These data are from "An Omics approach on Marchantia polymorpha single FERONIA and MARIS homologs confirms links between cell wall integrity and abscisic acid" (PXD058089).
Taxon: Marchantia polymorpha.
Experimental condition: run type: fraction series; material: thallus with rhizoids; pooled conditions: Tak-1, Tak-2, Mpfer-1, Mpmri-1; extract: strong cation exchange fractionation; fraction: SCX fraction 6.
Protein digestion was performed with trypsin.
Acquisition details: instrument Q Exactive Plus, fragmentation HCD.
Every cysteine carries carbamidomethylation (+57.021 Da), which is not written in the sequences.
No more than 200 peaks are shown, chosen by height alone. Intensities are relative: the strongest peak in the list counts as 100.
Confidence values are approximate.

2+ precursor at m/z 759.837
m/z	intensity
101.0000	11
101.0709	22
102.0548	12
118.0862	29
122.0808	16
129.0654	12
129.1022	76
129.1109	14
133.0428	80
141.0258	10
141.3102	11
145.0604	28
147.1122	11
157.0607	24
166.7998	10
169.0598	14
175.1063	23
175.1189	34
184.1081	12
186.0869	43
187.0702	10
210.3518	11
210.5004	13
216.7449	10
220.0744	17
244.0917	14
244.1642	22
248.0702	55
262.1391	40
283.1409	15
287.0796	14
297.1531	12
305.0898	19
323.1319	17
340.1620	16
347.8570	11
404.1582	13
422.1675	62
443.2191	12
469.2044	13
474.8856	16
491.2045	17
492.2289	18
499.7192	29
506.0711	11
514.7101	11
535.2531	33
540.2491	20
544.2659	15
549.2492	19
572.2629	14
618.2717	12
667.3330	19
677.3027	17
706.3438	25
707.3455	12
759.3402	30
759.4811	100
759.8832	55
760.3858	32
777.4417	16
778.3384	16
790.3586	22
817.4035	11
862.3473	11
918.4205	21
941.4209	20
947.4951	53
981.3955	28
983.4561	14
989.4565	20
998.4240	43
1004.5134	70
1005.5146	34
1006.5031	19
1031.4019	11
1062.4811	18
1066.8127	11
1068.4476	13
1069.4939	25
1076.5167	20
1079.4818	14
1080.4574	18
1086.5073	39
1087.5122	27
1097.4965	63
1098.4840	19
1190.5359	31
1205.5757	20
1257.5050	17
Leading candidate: NPQEAHTYGVCSGV 99%
Mods: only the fixed ones
Molecular formula: C63H95N19O23S
Backbone bonds with an ion: 11 of 13
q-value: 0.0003
From protein: glucan 1,3-beta-glucosidase (MARPO_0075s0023, A0A2R6WM16)
Observed mass: 1517.659 Da
Interpreted peaks: 101.0709 immonium Q; 102.0548 immonium E; 118.0862 y1; 133.0428 immonium C(cam); 175.1063 y2; 184.1081 a2; 262.1391 y3; 287.0796 internal-CSG-H2O; 305.0898 internal-CSG; 323.1319 b3-NH3; 340.1620 b3; 404.1582 y4-H2O; 422.1675 y4; 469.2044 b4; 491.2045 b9-NH3++; 499.7192 b9++; 540.2491 b5; 549.2492 b10++; 677.3027 b6; 778.3384 b7; 941.4209 b8; 981.3955 b9-NH3; 998.4240 b9; 1079.4818 b10-H2O; 1080.4574 b10-NH3; 1097.4965 b10; 1257.5050 b11